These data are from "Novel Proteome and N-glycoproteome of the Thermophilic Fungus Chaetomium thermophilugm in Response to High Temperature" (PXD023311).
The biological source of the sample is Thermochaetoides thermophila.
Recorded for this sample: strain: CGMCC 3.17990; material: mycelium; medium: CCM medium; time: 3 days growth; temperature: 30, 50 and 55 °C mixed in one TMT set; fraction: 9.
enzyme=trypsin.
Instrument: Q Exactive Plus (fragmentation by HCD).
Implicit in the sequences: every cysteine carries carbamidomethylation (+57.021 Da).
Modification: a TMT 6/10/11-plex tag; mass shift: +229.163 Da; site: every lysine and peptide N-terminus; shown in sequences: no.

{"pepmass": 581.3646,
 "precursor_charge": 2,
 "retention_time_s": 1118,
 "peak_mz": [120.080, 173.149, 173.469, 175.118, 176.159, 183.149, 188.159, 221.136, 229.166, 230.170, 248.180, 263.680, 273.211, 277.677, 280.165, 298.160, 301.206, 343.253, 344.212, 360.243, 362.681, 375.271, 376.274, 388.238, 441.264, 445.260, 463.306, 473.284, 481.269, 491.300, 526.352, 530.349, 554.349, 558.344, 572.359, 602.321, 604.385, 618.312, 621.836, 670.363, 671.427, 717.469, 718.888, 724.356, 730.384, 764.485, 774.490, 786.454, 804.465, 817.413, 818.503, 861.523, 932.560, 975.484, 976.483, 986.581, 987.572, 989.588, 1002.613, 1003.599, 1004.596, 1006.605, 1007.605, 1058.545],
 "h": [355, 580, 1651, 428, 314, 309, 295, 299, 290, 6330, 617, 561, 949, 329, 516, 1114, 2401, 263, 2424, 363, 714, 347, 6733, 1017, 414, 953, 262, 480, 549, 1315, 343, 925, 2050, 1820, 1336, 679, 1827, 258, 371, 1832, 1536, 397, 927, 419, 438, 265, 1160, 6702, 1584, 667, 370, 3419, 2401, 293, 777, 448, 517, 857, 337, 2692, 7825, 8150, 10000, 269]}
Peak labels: y1 +K at 376.274, y2 +D at 491.300, y3 +L at 604.385, y4 +L at 717.469, y5 +G at 774.490, y6 +S at 861.523, b1 +A at 301.206, b2 +S at 388.238, b3 +G at 445.260, b4 +L at 558.344, b5 +L at 671.427, b6 +D at 786.454, a1 at 273.211, a2 at 360.243, a4 at 530.349, precursor-H2O++ at 572.359, cleaved tag at 230.170
Interpretation: ASGLLDK
Certainty: firm, 99%
Runners-up: none close
Calculated monoisotopic mass: 1160.7171 Da | Error: -2.1 ppm | Backbone bonds with an ion: 6 of 6 | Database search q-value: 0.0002 | Taxon: Chaetomium thermophilum | Measured neutral mass: 1160.715 Da | Order not shown by the fragments: none
Looks chimeric with: NPLPLSASQEAQVR/3 at m/z 580.33, with y1 at 175.118, b2 at 441.264, y4 at 473.284, b3 at 554.349, y5 at 602.321, y6 at 730.384, b5 at 764.485, y7 at 817.413, y9 at 975.484